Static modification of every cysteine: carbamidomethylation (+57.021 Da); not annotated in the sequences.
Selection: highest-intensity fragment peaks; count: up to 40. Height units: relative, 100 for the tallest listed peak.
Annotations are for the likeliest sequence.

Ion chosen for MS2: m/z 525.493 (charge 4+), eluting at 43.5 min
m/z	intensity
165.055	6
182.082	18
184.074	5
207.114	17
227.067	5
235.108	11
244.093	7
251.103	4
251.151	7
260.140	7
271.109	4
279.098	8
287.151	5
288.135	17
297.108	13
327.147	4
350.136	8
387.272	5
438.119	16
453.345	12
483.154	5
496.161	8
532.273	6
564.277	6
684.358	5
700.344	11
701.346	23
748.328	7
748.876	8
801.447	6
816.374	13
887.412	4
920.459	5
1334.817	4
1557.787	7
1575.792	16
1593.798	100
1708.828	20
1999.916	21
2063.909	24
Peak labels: y3 (387.27), y11(2+) (684.36), y12(2+) (748.88), y13 (1593.80), y14 (1708.83), b2 (244.09), y13-H2O (1575.79), b2-NH3 (227.07)
Plausible peptides:
1. DQM(ox)DPEQDREISDHVLR, probability 0.90
Modified residues: oxidation on M3
Explained intensity: 35%
Backbone bonds with an ion: 6 of 16
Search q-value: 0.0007
From protein: DNA replication licensing factor MCM3 (MCM3, P25205)
Protein's organism: Homo sapiens
Precursor neutral mass: 2097.943 Da
Order taken from the database: D1-Q2, Q7-H14, V15-R17

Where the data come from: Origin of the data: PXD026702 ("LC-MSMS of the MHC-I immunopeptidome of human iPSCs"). Species sampled: Homo sapiens. Digestion enzyme: none used. The mass spectrometer used for acquisition was Q Exactive HF.